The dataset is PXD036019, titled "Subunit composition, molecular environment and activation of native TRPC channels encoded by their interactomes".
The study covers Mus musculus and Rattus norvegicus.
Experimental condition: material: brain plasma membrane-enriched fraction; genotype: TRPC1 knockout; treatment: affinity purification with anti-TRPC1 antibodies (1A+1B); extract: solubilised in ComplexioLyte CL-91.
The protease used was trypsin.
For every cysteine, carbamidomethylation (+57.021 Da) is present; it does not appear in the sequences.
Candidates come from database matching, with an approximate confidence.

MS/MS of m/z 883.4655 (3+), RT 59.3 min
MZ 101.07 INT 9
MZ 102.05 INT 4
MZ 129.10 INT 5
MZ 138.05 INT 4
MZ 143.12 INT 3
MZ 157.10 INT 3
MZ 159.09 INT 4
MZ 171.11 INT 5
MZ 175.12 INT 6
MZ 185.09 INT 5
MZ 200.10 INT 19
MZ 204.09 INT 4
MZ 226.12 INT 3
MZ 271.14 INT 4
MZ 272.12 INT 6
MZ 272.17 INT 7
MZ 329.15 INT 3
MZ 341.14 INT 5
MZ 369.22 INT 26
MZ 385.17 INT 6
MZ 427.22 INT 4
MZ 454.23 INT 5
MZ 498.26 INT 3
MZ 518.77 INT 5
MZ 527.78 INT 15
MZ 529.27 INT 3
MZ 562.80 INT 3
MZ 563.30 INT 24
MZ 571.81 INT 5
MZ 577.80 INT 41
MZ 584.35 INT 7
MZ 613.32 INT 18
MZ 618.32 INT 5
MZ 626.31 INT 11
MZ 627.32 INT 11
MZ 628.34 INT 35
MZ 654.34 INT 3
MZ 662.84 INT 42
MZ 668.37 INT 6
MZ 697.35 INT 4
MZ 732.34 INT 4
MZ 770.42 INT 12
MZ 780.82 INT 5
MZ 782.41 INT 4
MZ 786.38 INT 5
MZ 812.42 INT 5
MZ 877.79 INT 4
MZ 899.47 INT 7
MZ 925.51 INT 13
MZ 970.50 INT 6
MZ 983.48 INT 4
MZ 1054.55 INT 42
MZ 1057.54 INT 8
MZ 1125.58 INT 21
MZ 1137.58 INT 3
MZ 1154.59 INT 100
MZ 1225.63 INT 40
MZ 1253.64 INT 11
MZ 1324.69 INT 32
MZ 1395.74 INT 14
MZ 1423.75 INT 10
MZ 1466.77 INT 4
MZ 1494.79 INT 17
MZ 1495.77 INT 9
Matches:
1. [Formyl]-VGSSLRPSLEAQAVAPSAEWSKPPR (65%)
2. VGS[Formyl]SLRPSLEAQAVAPSAEWSKPPR (10%)
3. VGSS[Formyl]LRPSLEAQAVAPSAEWSKPPR (10%)
4. something unlisted (15%)
Protein's organism: Mus musculus | Precursor neutral mass: 2647.375 Da
Labelled peaks for the leading candidate:
immonium Q 101.07
immonium E 102.05
int(AV-CO) 143.12
a2 157.10
immonium W 159.09
int(AV) 171.11
y1 175.12
b2 185.09
int(AQ) 200.10
int(AQA) 271.14
b3 272.12
y2 272.17
int(EAQ) 329.15
b4-H2O 341.14
y3 369.22
int(PSAE) 385.17
int(PSLE) 427.22
b5-H2O 454.23
int(PSLEA) 498.26
b10-H2O²⁺ 518.77
b10²⁺ 527.78
y9²⁺ 529.27
b11²⁺ 563.30
y10²⁺ 577.80
y5 584.35
y11²⁺ 613.32
b12-H2O²⁺ 618.32
int(PSLEAQ) 626.31
b12²⁺ 627.32
b6 628.34
b13²⁺ 662.84
y6 770.42
b8 812.42
prec-NH3³⁺ 877.79
y7 899.47
b9 925.51
y8 970.50
b10 1054.55
y9 1057.54
b11 1125.58
y10 1154.59
y11 1225.63
b12 1253.64
b13 1324.69
y13 1395.74
b14 1423.75
a15 1466.77
b15 1494.79
b15 13C 1495.77